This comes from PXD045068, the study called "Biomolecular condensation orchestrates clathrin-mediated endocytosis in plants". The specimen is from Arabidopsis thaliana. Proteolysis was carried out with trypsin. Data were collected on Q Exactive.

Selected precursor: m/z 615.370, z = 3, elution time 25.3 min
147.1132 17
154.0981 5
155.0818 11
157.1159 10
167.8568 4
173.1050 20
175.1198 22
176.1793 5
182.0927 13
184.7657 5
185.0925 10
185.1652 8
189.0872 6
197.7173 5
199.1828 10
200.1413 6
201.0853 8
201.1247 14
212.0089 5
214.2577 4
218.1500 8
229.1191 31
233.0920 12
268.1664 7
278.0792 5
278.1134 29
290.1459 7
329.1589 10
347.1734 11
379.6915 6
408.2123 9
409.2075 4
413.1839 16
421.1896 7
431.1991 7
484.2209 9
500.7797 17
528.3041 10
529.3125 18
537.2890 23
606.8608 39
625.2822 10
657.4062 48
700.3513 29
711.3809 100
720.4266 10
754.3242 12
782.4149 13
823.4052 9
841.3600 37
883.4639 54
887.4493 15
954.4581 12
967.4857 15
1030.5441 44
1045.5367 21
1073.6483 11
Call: no confident match
Precursor neutral mass: 1843.088 Da